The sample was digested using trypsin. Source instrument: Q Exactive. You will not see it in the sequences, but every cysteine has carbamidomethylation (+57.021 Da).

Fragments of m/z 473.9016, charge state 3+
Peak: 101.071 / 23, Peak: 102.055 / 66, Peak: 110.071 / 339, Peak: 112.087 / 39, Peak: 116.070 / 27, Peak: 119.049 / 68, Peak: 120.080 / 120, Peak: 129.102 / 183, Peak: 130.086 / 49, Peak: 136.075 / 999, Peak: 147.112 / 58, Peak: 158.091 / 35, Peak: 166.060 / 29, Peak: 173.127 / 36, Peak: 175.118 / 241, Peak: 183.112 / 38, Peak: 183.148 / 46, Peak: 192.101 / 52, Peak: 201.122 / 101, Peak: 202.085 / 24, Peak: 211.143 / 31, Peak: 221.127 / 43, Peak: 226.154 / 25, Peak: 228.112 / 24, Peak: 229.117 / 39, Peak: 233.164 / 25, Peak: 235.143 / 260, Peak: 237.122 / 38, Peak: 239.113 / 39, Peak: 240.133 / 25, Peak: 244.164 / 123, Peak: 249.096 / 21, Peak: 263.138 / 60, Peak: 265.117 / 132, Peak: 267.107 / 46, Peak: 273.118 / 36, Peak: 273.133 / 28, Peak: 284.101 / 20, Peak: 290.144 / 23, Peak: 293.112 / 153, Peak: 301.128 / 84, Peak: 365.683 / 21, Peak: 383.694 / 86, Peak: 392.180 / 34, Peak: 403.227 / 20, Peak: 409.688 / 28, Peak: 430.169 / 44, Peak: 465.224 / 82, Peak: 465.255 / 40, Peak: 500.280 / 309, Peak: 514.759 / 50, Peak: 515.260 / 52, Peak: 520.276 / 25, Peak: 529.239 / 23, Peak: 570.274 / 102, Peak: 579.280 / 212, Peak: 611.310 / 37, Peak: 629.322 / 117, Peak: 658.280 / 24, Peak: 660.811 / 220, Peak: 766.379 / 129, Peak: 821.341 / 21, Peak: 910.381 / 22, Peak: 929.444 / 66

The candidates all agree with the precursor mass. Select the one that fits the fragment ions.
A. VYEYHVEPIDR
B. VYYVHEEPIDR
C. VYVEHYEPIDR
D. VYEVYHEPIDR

The answer is D. Compare the matched b and y ions: 10 for A, 8 for B, 10 for C and 14 for D.

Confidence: 99%
Annotation: 136.075 [imm. Y], 110.071 [imm. H], 500.280 [y4], 235.143 [a2], 175.118 [y1], 660.811 [y10++], 579.280 [y9++], 293.112 [YE internal], 265.117 [YE-CO internal], 766.379 [y6], 629.322 [y5], 570.274 [y9-H2O++], 201.122 [EV-CO internal], 383.694 [y6++], 301.128 [YH internal], 465.224 [y7++], 929.444 [y7], 102.055 [imm. E], 263.138 [b2], 515.260 [y8++ isotope], 514.759 [y8++], 267.107 [HE internal], 183.148 [PI-CO internal], 430.169 [YHE internal], 239.113 [HE-CO internal], 229.117 [EV internal], 112.087 [imm. R-NH3], 611.310 [y5-H2O], 273.118 [y2-NH3], 158.091 [y1-NH3], 392.180 [b3], 211.143 [PI internal], 273.133 [YH-CO internal], 529.239 [EVYH internal], 290.144 [y2], 249.096 [HE-H2O internal], 403.227 [y3]